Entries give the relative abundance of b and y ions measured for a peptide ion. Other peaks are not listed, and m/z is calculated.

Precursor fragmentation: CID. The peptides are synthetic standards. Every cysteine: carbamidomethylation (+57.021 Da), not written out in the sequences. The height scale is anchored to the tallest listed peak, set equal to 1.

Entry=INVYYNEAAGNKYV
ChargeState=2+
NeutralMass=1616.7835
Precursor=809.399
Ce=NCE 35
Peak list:
750.859 ... 1.00 [b13^2]; 1291.595 ... 0.72 [y11]; 651.346 ... 0.69 [y6];
1128.532 ... 0.64 [y10]; 1337.648 ... 0.56 [b12]; 965.469 ... 0.56 [y9];
580.309 ... 0.46 [y5]; 669.328 ... 0.38 [b12^2]; 1038.489 ... 0.38 [b9];
967.452 ... 0.34 [b8]; 1390.664 ... 0.29 [y12]; 327.203 ... 0.29 [b3];
1209.553 ... 0.29 [b11]; 653.329 ... 0.26 [b5]; 722.383 ... 0.25 [y7];
281.150 ... 0.22 [y2]; 851.426 ... 0.20 [y8]; 896.415 ... 0.19 [b7];
490.266 ... 0.19 [b4]; 409.245 ... 0.18 [y3]; 767.372 ... 0.15 [b6];
695.836 ... 0.14 [y12^2]; 523.287 ... 0.09 [y4]; 1095.510 ... 0.09 [b10];
752.857 ... 0.06 [y13^2]; 228.134 ... 0.05 [b2]; 646.301 ... 0.04 [y11^2];
426.217 ... 0.03 [y8^2]; 1504.707 ... 0.02 [y13]; 1500.712 ... 0.02 [b13];
483.238 ... 0.01 [y9^2]
$$$$

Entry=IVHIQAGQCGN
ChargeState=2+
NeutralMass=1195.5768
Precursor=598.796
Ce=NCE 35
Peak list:
847.373 ... 1.00 [y8]; 847.478 ... 1.00 [b8]; 350.113 ... 0.61 [y3];
350.219 ... 0.61 [b3]; 662.398 ... 0.49 [b6]; 1007.509 ... 0.42 [b9];
532.769 ... 0.38 [b10^2]; 591.361 ... 0.37 [b5]; 535.193 ... 0.31 [y5];
504.258 ... 0.28 [b9^2]; 1064.531 ... 0.27 [b10]; 606.230 ... 0.15 [y6];
463.303 ... 0.14 [b4]; 542.254 ... 0.14 [y10^2]; 719.420 ... 0.13 [b7];
734.289 ... 0.12 [y7]; 478.171 ... 0.10 [y4]; 984.432 ... 0.07 [y9];
190.082 ... 0.07 [y2]; 424.243 ... 0.06 [b8^2]; 213.160 ... 0.02 [b2];
296.184 ... 0.01 [b5^2]; 360.214 ... 0.01 [b7^2]; 1083.500 ... 0.01 [y10]
$$$$

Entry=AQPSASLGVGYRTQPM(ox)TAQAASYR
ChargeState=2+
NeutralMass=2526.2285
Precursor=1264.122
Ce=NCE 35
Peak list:
1416.723 ... 1.00 [b14]; 766.384 ... 0.85 [y7]; 1111.520 ... 0.85 [y10];
1187.617 ... 0.48 [b12]; 867.432 ... 0.40 [y8]; 1288.664 ... 0.34 [b13];
1340.626 ... 0.31 [y12]; 868.452 ... 0.28 [b10]; 993.497 ... 0.25 [y18^2];
1116.047 ... 0.24 [y21^2]; 1072.531 ... 0.24 [y20^2]; 567.289 ... 0.20 [y5];
695.347 ... 0.20 [y6]; 1239.579 ... 0.18 [y11]; 1031.516 ... 0.16 [b11];
811.431 ... 0.14 [b9]; 1037.013 ... 0.14 [y19^2]; 1014.467 ... 0.13 [y9];
858.910 ... 0.11 [y15^2]; 496.251 ... 0.11 [y4]; 1660.811 ... 0.09 [b16];
1496.727 ... 0.08 [y13]; 1761.859 ... 0.07 [b17]; 1832.896 ... 0.07 [b18];
1016.499 ... 0.07 [b20^2]; 1095.534 ... 0.07 [b22^2]; 830.909 ... 0.07 [b16^2];
1960.955 ... 0.06 [b19]; 655.341 ... 0.06 [b7]; 1513.776 ... 0.04 [b15];
881.433 ... 0.04 [b17^2]; 712.362 ... 0.04 [b8]; 757.392 ... 0.03 [b15^2];
542.257 ... 0.03 [b6]; 425.214 ... 0.03 [y3]; 594.312 ... 0.03 [b12^2];
1985.986 ... 0.03 [y18]; 670.817 ... 0.02 [y12^2]; 1716.812 ... 0.02 [y15]
$$$$

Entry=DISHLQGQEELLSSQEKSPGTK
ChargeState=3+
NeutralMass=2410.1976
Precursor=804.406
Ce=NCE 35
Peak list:
980.005 ... 1.00 [y18^2]; 859.434 ... 0.77 [y16^2]; 923.463 ... 0.76 [y17^2];
1048.527 ... 0.68 [y10]; 1048.535 ... 0.68 [y19^2]; 1092.051 ... 0.39 [y20^2];
961.495 ... 0.29 [y9]; 961.976 ... 0.29 [b17^2]; 694.352 ... 0.28 [b6];
402.235 ... 0.28 [y4]; 1005.492 ... 0.28 [b18^2]; 566.293 ... 0.28 [b5];
489.267 ... 0.27 [y5]; 1250.601 ... 0.26 [b11]; 453.209 ... 0.22 [b4];
617.362 ... 0.21 [y6]; 1137.517 ... 0.20 [b10]; 766.894 ... 0.19 [y14^2];
746.404 ... 0.18 [y7]; 569.262 ... 0.16 [b10^2]; 1363.685 ... 0.15 [b12];
1161.611 ... 0.15 [y11]; 874.463 ... 0.10 [y8]; 625.804 ... 0.10 [b11^2];
637.851 ... 0.09 [y12^2]; 879.432 ... 0.09 [b8]; 769.378 ... 0.08 [b14^2];
581.309 ... 0.08 [y11^2]; 702.372 ... 0.08 [y13^2]; 1133.053 ... 0.07 [b21^2];
524.767 ... 0.07 [y10^2]; 1008.474 ... 0.07 [b9]; 830.923 ... 0.07 [y15^2];
481.251 ... 0.06 [y9^2]; 751.373 ... 0.05 [b7]; 1274.695 ... 0.05 [y12];
504.741 ... 0.05 [b9^2]; 833.408 ... 0.04 [b15^2]; 1450.717 ... 0.04 [b13];
682.346 ... 0.04 [b12^2]; 725.862 ... 0.02 [b13^2]; 305.182 ... 0.02 [y3];
1794.850 ... 0.01 [b16]; 1403.738 ... 0.01 [y13]; 229.118 ... 0.01 [b2];
1537.749 ... 0.01 [b14]; 316.150 ... 0.01 [b3]; 440.220 ... 0.01 [b8^2];
1665.808 ... 0.01 [b15]; 1532.780 ... 0.01 [y14]; 248.160 ... 0.01 [y2];
373.706 ... 0.01 [y7^2]; 1717.860 ... 0.01 [y16]; 376.190 ... 0.01 [b7^2];
1054.019 ... 0.01 [b19^2]; 1148.593 ... 0.01 [y21^2]
$$$$